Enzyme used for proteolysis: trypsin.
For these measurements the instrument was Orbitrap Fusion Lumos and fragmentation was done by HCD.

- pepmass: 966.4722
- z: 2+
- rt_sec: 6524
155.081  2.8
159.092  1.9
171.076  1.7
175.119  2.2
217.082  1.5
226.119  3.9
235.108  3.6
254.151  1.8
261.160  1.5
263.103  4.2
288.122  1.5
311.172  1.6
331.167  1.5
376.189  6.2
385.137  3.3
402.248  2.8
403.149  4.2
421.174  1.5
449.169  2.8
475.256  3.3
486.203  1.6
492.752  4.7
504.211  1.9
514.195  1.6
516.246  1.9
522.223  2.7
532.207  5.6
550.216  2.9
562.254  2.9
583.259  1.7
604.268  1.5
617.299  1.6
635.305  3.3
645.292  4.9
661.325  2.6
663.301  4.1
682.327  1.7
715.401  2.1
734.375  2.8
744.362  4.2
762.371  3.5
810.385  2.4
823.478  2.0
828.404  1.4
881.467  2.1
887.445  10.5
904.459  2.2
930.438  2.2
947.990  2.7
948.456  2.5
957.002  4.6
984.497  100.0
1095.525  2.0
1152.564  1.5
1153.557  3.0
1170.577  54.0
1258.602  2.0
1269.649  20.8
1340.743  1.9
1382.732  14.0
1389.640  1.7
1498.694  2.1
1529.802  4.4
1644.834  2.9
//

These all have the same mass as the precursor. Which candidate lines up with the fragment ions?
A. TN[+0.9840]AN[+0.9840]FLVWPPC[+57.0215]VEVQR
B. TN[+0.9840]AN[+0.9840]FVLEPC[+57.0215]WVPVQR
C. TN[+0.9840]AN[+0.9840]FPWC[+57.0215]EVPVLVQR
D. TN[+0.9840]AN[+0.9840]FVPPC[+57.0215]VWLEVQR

A = TN[+0.9840]AN[+0.9840]FLVWPPC[+57.0215]VEVQR.

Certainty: 0.98
What each peak is: 159.092: imm. W, 175.119: y(1)+, 217.082: b(2)+, 235.108: internal N[+0.9840]F-CO, 261.160: internal FL, 263.103: internal N[+0.9840]F, 288.122: b(3)+, 376.189: internal N[+0.9840]FL, 385.137: b(4)-H2O+, 402.248: y(3)+, 403.149: b(4)+, 449.169: internal N[+0.9840]AN[+0.9840]F, 475.256: internal N[+0.9840]FLV, 486.203: internal PC[+57.0215]VE, 492.752: y(8)++, 522.223: a(5)+, 532.207: b(5)-H2O+, 550.216: b(5)+, 583.259: internal PPC[+57.0215]VE, 635.305: a(6)+, 645.292: b(6)-H2O+, 663.301: b(6)+, 682.327: internal PPC[+57.0215]VEV, 734.375: a(7)+, 744.362: b(7)-H2O+, 762.371: b(7)+, 887.445: y(7)+, 930.438: b(8)-H2O+, 948.456: b(8)+, 984.497: y(8)+, 1152.564: y(9)-H2O+, 1153.557: y(9)-NH3+, 1170.577: y(9)+, 1269.649: y(10)+, 1382.732: y(11)+, 1529.802: y(12)+, 1644.834: y(13)+